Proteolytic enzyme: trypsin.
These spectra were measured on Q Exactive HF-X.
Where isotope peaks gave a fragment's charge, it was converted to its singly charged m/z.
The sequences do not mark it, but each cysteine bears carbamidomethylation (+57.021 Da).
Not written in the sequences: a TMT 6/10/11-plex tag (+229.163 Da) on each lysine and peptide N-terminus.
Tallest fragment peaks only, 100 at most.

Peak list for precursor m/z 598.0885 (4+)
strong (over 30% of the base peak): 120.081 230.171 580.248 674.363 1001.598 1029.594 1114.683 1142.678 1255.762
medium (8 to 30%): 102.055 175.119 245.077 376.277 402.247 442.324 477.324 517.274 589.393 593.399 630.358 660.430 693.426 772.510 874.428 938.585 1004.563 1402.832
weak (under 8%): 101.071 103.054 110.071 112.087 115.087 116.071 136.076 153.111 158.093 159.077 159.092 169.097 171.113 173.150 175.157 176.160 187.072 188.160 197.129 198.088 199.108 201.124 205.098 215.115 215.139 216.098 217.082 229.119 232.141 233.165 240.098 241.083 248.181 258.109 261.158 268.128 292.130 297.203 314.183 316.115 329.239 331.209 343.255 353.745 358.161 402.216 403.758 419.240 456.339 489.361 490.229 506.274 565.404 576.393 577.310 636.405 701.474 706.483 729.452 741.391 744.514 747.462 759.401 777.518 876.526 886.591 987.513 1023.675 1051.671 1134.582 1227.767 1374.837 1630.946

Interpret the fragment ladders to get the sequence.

A neutral mass of 2388.325 Da follows from the precursor at m/z 598.0885 with charge 4+.

y ladder, starting at 19.018 for water plus a proton, read from the C-terminus:
y1 175.119: +156.101 = R
y2 232.141: +57.022 = G
y3 331.209: +99.068 = V
y4 402.247: +71.038 = A
y5 517.274: +115.027 = D
y6 630.358: +113.084 = L/I
y7 759.401: +129.043 = E
y8 874.428: +115.027 = D
y9 987.513: +113.085 = L/I
y10 1134.582: +147.069 = F
Gap between the last y ion and the whole peptide (MH+): 1254.75 = unidentified residues

b series, reading in from the N-terminus, initial value a proton (1.007):
b2 701.474: +700.467 = maybe K(+229.16) + N, after taking off the terminal +229.16; order not shown
b3 772.510: +71.036 = A
b5 1029.594: +257.084 = maybe C(+57.02) + P, or E + Q; order not shown
b6 1142.678: +113.084 = L/I
b7 1255.762: +113.084 = L/I
b8 1402.832: +147.070 = F
b10 1630.946: +228.114 = maybe D + L/I, or E + V; order not shown

Partial sequence: [700.467]A[257.084]LLFLDELDAVGR. Mass does not tell L from I, so L stands for either.

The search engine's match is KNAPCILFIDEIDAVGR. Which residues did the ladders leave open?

- (+229.16)-K(+229.16)N: calculated 700.464, observed 700.467
- PC(+57.02): calculated 257.083, observed 257.084
Whole peptide: calculated 2388.324 Da, measured 2388.325.

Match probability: 99%
Peak labels:
102.055	immonium E
112.087	immonium R-NH3
120.081	immonium F
158.093	y1-NH3
159.077	internal DA-CO
169.097	internal AP
171.113	internal AV
175.119	y1
187.072	internal DA
201.124	internal ID-CO
215.115	y2-NH3
217.082	internal DE-CO
229.119	internal ID
230.171	cleaved tag
232.141	y2
233.165	internal LF-CO
245.077	internal DE
261.158	internal LF
314.183	y3-NH3
331.209	y3
358.161	internal IDE
402.247	y4
517.274	y5
630.358	y6
701.474	b2
741.391	y7-H2O
744.514	a3
759.401	y7
772.510	b3
874.428	y8
987.513	y9
1001.598	a5
1029.594	b5
1114.683	a6
1134.582	y10
1142.678	b6
1227.767	a7
1255.762	b7
1374.837	a8
1402.832	b8
1630.946	b10